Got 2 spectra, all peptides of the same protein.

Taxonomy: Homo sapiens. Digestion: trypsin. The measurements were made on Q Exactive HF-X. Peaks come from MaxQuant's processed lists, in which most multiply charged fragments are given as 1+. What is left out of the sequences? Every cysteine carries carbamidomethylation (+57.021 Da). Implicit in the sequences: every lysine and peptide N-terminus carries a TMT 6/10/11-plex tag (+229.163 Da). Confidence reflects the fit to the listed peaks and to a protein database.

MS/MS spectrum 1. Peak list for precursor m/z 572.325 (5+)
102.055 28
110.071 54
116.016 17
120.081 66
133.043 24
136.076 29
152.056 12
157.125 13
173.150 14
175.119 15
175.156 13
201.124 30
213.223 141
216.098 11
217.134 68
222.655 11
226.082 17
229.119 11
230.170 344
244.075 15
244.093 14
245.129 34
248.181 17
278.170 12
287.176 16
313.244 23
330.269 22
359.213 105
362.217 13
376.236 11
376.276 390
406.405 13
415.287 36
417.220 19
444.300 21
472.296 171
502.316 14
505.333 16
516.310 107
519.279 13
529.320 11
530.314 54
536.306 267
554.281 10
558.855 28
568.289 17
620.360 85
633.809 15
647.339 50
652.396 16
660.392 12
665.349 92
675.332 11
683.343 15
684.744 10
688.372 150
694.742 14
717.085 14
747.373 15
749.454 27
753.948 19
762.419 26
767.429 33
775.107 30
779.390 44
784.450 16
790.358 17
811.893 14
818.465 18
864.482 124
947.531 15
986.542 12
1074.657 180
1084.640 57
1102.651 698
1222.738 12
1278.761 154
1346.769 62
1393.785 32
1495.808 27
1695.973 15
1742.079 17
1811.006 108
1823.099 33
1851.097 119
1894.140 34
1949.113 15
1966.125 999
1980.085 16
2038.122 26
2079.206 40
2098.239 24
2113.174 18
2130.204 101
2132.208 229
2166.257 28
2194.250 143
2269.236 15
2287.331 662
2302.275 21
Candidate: EITN[+0.9840]GKPFFKDINECK, confident, 99%
Fragment ions:
1966.13 b11
1102.65 b6
376.28 y1
230.17 tag ion
536.31 y2
1074.66 a6
472.30 b2
688.37 b4
864.48 int PFFKD
1851.10 b10
359.21 b1
665.35 y3
620.36 int FKD
217.13 int PF-CO
120.08 immonium F
1346.77 b8
1084.64 b6-H2O
530.31 int N[+0.9840]GK
647.34 y3-H2O
779.39 y4
2079.21 b12
415.29 int GK
245.13 int PF
767.43 int FFKD
1823.10 a10
201.12 int DI-CO
102.06 immonium E
749.45 int KPFF
762.42 y13^3+
133.04 immonium C(cam)
444.30 a2
226.08 int NE-H2O
505.33 int FK
1949.11 b11-NH3
244.09 int NE
519.28 y2-NH3
216.10 int NE-CO
229.12 int DI

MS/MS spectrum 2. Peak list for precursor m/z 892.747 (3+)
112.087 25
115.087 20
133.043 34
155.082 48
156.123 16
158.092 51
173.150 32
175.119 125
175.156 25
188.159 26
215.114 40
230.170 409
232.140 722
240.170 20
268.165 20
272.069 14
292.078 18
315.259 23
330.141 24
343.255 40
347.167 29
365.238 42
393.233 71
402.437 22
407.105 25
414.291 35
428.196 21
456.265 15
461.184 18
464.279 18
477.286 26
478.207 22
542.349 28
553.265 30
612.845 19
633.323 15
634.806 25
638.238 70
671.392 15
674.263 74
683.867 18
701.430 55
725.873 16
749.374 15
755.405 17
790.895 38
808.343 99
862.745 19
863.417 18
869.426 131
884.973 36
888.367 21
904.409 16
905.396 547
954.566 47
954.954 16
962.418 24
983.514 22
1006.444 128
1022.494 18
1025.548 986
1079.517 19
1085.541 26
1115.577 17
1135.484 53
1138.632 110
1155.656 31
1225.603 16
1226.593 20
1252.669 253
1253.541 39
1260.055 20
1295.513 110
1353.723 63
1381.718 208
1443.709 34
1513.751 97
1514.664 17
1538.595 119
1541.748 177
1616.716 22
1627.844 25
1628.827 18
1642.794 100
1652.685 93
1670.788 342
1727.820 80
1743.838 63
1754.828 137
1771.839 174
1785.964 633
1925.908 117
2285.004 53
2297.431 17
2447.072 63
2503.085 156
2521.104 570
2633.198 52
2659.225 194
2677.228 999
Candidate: YCKDINECETPGICMN[+0.9840]GR, confident, 99%
Fragment ions:
1025.55 b4
232.14 y2
905.40 y8
230.17 tag ion
1670.79 b9
1252.67 b6
1381.72 b7
1541.75 b8
1771.84 b10
1006.44 y9
175.12 y1
1538.60 y13
1925.91 b12
1138.63 b5
1295.51 y11
1642.79 a9
808.34 y7
1513.75 a8
674.26 int PGICMN[+0.9840]
393.23 b1
638.24 y5
1743.84 a10
1353.72 a7
1135.48 y10
158.09 y1-NH3
155.08 int PG
365.24 a1
215.11 y2-NH3
133.04 immonium C(cam)
553.27 b2
347.17 y3
112.09 immonium R-NH3
407.11 int CMN[+0.9840]
330.14 y3-NH3
478.21 y4
888.37 y8-NH3
428.20 int PGIC
268.17 int PGI
461.18 y4-NH3
292.08 int CM
954.95 b12-NH3^2+
633.32 int CKD

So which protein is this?
Fibrillin-1 (FBN1, P35555).